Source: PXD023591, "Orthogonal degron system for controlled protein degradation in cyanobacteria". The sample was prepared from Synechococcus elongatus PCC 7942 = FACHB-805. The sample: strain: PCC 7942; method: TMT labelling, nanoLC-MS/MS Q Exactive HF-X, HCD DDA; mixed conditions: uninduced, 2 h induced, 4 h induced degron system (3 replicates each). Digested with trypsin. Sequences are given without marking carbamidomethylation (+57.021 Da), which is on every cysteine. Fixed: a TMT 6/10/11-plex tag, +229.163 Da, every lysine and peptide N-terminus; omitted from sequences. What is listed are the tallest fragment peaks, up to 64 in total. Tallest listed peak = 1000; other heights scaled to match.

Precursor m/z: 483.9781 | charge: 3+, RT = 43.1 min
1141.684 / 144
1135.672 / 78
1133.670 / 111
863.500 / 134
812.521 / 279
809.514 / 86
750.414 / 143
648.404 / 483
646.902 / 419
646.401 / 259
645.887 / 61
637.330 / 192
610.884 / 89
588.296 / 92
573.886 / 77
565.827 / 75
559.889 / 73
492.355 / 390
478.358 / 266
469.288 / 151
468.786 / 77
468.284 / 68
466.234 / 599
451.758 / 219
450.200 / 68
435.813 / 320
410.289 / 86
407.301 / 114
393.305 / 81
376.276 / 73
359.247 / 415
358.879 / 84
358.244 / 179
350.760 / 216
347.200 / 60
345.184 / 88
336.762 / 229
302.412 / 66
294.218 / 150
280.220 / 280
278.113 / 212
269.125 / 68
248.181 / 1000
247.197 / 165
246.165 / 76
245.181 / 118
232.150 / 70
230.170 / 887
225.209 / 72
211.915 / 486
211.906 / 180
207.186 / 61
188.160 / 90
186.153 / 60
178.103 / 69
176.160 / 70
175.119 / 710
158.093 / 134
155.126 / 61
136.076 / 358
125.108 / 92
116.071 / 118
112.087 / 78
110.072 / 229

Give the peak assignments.
mz,ion
230.170,intact tag
175.119,y1
492.355,b5^2
136.076,immonium Y
435.813,b4^2
350.760,b2^2
637.330,y5
294.218,b1^2
750.414,y6
158.093,y1-17
863.500,y7
407.301,b3^2
112.087,immonium R-17
573.886,b6^2
450.200,y3-17

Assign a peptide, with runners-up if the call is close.
  KLIGLYER | firm, 99%

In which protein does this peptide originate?
Transaldolase (tal, Q5N127, Synechococcus sp.), residues 118 to 125; the same sequence is also encoded elsewhere (other genes: 1).

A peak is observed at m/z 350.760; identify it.
m/z 350.760 is labelled b2^2, which refers to the first 2 residues (KL), charge 2+.

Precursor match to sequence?
The calculated value is m/z 483.9780, and the resulting error is +0.3 ppm.

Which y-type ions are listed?
y1, y5, y6 and y7.